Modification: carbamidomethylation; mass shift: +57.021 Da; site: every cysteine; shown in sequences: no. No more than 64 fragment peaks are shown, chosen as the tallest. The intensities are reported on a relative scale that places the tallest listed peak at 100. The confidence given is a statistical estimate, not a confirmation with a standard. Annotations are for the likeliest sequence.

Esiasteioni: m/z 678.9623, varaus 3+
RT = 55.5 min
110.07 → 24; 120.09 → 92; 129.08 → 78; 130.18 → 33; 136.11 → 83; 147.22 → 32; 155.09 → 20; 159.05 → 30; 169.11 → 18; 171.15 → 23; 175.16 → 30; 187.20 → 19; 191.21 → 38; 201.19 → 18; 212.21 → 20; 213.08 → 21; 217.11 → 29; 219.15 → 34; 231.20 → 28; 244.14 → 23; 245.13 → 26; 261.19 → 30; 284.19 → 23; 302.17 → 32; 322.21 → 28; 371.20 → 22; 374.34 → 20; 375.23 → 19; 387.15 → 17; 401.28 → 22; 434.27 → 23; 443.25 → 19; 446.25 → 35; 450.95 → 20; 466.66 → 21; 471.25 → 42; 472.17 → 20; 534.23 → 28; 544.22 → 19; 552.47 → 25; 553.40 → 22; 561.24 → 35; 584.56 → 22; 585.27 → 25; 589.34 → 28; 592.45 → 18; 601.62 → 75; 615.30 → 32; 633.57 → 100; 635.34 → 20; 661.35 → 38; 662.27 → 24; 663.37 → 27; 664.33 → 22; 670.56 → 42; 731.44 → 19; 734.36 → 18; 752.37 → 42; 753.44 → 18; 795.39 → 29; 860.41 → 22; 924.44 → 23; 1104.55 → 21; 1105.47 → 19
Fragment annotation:
y11++	633.57
imm. F	120.09
imm. Y	136.11
y1-H2O	129.08
b7-H2O	752.37
a2	191.21
y5	561.24
y4	446.25
b2	219.15
b3-H2O	302.17
y1	147.22
y2	261.19
y7	795.39
b6-H2O	589.34
y2-NH3	244.14
y8	924.44
y3	375.23
y5-NH3	544.22
b2-H2O	201.19
b7-H2O 13C	753.44
Best match: FATEASYPPFESM[+15.9949]DANNK [99%]
Modifications: oxidation on M13
Molecular formula: C89H127N21O32S
Monoisotopic mass: 2033.8677 Da
Bonds covered: 9 of 17

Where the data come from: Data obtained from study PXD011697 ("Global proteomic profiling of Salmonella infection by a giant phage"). The sample: organism: Salmonella enterica serovar Typhimurium; material: cells; medium: M9CA medium with glucose. The peptides come from proteins digested with trypsin. For these measurements the instrument was Orbitrap Fusion Lumos. Fragment m/z values are accurate only to about 0.5.